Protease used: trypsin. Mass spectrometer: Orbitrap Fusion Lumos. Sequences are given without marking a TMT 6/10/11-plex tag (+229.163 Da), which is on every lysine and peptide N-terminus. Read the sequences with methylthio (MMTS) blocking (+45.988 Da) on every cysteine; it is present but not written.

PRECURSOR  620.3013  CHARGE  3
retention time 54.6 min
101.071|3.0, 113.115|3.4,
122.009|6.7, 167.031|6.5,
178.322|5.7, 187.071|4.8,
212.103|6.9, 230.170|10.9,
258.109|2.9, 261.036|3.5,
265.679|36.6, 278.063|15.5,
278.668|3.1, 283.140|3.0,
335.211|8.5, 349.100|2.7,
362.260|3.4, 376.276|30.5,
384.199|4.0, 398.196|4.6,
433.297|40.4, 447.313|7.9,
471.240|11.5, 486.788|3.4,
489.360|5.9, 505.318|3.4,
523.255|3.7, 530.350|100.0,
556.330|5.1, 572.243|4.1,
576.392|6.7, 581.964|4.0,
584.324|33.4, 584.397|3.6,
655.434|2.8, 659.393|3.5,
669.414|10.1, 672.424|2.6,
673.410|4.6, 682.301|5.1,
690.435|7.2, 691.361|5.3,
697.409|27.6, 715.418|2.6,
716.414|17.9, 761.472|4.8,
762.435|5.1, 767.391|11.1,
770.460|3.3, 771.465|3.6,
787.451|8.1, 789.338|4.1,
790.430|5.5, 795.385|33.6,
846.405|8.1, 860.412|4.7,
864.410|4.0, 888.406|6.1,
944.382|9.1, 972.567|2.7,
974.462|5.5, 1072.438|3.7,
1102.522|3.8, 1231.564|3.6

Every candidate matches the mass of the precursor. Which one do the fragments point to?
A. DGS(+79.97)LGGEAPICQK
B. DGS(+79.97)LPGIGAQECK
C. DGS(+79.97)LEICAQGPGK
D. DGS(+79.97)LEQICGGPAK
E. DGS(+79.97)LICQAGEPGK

Pick E, DGS(+79.97)LICQAGEPGK. Matched b and y ion counts: 2 for A, 2 for B, 6 for C, 3 for D and 11 for E.

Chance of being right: 0.99
Peak assignments:
m/z 101.071: immonium Q
m/z 187.071: internal GE
m/z 230.170: intact tag
m/z 258.109: internal AGE
m/z 265.679: y(3)²⁺
m/z 278.063: internal CQ
m/z 349.100: internal CQA
m/z 376.276: y(1)
m/z 433.297: y(2)
m/z 471.240: b(3)-H3PO4
m/z 530.350: y(3)
m/z 584.324: b(4)-H3PO4
m/z 659.393: y(4)
m/z 682.301: b(4)
m/z 697.409: b(5)-H3PO4
m/z 716.414: y(5)
m/z 767.391: a(5)
m/z 787.451: y(6)
m/z 795.385: b(5)
m/z 846.405: b(6)-H3PO4
m/z 944.382: b(6)
m/z 974.462: b(7)-H3PO4
m/z 1072.438: b(7)
m/z 1102.522: b(9)-H3PO4
m/z 1231.564: b(10)-H3PO4